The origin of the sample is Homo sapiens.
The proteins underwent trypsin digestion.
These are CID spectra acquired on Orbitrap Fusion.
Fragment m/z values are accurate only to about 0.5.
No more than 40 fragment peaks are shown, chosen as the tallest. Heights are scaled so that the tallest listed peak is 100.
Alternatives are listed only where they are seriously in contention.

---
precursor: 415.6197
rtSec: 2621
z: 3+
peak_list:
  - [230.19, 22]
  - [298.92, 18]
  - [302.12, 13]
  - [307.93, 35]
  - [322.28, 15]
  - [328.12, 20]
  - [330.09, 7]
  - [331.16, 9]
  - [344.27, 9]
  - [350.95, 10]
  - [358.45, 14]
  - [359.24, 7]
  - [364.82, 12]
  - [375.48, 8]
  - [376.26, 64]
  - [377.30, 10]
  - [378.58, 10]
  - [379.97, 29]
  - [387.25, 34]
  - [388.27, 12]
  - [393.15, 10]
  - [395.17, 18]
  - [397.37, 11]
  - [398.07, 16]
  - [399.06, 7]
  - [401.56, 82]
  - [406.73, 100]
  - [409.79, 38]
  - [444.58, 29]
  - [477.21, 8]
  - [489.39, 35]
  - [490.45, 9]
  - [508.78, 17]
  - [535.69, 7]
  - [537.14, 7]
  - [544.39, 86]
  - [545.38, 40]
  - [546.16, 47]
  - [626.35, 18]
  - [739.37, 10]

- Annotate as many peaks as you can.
  b4++ = 322.28; y4++ = 330.09; y1+ = 376.26; y1+ iso1 = 377.30; precursor-H2O+++ = 409.79; y2+ = 489.39; y2+ iso1 = 490.45

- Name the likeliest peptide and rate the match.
  (tmt)-RLSGLLK(tmt)
Chance of being right: 0.95

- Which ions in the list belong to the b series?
  b4.

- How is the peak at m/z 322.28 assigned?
  m/z: 322.28 | Ion: b4++ | Description: the first 4 residues (RLSG), charge 2+

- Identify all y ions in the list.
  y1, y2 and y4.